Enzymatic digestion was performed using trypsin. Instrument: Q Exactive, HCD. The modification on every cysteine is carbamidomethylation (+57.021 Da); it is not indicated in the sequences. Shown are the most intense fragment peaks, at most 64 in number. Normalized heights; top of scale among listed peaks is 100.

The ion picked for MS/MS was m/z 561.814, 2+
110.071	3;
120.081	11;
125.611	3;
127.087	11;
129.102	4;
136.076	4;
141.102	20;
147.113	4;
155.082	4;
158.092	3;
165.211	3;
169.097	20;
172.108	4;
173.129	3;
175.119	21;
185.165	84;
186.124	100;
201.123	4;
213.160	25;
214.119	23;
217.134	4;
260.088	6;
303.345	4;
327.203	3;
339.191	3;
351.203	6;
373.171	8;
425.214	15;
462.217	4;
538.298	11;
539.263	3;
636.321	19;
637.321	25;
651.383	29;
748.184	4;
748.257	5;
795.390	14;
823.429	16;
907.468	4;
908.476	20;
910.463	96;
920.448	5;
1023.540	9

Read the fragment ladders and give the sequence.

Precursor m/z 561.814 at 2+ works out to 1121.613 Da neutral mass.

Start at 19.018 (water plus a proton) and follow the y series from the C-terminus:
y1 175.119: +156.101 = R
y3 425.214: +250.095 = maybe S + Y; order not shown
y4 538.298: +113.084 = L/I
y5 651.383: +113.085 = L/I
y7 823.429: +172.046 = maybe D + G; order not shown
y8 910.463: +87.034 = S
y9 1023.540: +113.077 = L/I
From the final y ion to the whole peptide (MH+): 99.08 = V

Together the steps give VLS[172.046]LL[250.095]R, with each open stretch written as its mass. L is written for L/I.

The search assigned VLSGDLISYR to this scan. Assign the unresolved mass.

GD accounts for the 172.046 gap (calc. 172.048).
SY accounts for the 250.095 gap (calc. 250.095).
The peptide's calculated mass is 1121.608 Da.

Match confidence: 99%
Peak identities: 136.076 immonium Y, 158.092 y1-NH3, 173.129 int. LS-CO, 175.119 y1, 185.165 a2, 201.123 int. LS, 213.160 b2, 260.088 int. SGD, 373.171 int. LSGD, 425.214 y3, 538.298 y4, 651.383 y5, 823.429 y7, 910.463 y8, 1023.540 y9
Likely also present: NVLGTPGMGFK, 2+, precursor 560.80. Ions: 147.113 y1, 214.119 b2, 327.203 b3, 351.203 y3, 539.263 y5, 636.321 y6, 907.468 y9